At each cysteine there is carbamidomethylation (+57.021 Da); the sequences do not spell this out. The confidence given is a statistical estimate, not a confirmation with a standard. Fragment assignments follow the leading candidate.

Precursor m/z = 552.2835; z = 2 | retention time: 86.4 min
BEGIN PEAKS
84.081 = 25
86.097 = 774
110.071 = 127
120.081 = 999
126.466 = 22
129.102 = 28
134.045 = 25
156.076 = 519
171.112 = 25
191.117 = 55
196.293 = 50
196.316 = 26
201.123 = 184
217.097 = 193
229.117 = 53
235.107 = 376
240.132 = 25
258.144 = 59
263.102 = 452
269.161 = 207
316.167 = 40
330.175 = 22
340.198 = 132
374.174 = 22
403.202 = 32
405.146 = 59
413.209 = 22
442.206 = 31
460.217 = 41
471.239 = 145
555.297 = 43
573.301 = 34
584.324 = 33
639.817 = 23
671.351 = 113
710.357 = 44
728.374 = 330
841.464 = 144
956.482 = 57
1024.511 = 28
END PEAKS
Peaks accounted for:
* 156.08 = y1+ +H
* 269.16 = y2+ +L
* 340.20 = y3+ +A
* 471.24 = y4+ +M
* 584.32 = y5+ +L
* 671.35 = y6+ +S
* 728.37 = y7+ +G
* 841.46 = y8+ +L
* 956.48 = y9+ +D
* 263.10 = b2+ +FD
* 710.36 = y7-H2O+
* 235.11 = a2+
* 171.11 = int(LG)
* 201.12 = int(SL)
* 229.12 = int(DL)
* 240.13 = int(LGS-H2O)
* 258.14 = int(LGS)
* 316.17 = int(LMA)
* 403.20 = int(SLMA)
* 86.10 = immonium L/I
* 110.07 = immonium H
* 120.08 = immonium F
Candidate: FDLGSLMALH (0.99)
Chemical formula: C50H78N12O14S; Error: +3.9 ppm; Share of listed intensity explained: 87%; Backbone bonds with an ion: 9 of 9; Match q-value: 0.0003; Organism: Sordaria macrospora; Specificity: one end was not made by the enzyme; Residues whose order the peaks leave open: none

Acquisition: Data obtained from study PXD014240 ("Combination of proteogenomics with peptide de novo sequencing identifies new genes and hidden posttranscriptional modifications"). This sample is of Sordaria macrospora origin. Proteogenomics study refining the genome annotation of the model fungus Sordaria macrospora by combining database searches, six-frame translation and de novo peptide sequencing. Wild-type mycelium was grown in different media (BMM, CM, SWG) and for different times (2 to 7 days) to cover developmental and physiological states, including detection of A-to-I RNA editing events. Conditions of this sample: strain: R19027 (wild type); genotype: wild type; genome: PRJNA391581; material: mycelium; time: 7 days; medium: BMM liquid medium; method: trypsin digestion, pH 8. Enzyme used for proteolysis: trypsin.